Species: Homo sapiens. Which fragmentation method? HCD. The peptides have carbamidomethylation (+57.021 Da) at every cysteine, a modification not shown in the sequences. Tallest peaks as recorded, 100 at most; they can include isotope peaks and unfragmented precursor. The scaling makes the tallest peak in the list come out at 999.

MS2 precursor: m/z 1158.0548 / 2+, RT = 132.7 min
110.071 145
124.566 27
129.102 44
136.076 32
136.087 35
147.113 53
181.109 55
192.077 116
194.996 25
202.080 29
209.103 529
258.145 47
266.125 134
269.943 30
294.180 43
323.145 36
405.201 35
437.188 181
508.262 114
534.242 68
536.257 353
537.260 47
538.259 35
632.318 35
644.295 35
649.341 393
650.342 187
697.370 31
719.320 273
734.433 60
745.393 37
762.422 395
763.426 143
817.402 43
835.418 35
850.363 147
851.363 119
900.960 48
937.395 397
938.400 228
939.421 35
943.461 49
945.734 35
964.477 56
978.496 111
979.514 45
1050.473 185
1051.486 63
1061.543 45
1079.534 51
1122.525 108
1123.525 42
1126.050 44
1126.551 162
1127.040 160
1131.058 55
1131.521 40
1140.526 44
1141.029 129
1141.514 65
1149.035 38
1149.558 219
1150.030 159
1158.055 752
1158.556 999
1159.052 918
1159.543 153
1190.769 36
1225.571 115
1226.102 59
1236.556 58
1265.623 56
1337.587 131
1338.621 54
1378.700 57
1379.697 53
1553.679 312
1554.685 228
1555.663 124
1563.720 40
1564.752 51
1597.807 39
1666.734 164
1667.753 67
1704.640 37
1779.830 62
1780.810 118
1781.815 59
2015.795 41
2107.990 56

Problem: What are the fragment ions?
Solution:
147.113 → y1
405.201 → y3
534.242 → y4
719.320 → y6
850.363 → y7
937.395 → y8
1050.473 → y9
1236.556 → y10
1337.587 → y11
1553.679 → y13
1666.734 → y14
1779.830 → y15
1122.525 → y20++
209.103 → b2
266.125 → b3
323.145 → b4
437.188 → b5
536.257 → b6
649.341 → b7
762.422 → b8
978.496 → b10
1079.534 → b11
1265.623 → b12
1378.700 → b13
129.102 → y1-H2O
258.145 → y2-H2O
644.295 → y5-H2O
632.318 → b7-NH3
745.393 → b8-NH3
1061.543 → b11-H2O
181.109 → a2
508.262 → a6
734.433 → a8
1149.035 → precursor-H2O++
1158.055 → precursor++
110.071 → immonium H
537.260 → b6 iso1
650.342 → b7 iso1
763.426 → b8 iso1
851.363 → y7 iso1
938.400 → y8 iso1
1158.556 → precursor++ iso1
1159.052 → precursor++ iso2
1379.697 → b13 iso1
1554.685 → y13 iso1

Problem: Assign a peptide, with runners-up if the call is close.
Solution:
1. AHGGNVLITDTWISMGQEEEK (confidence 0.99)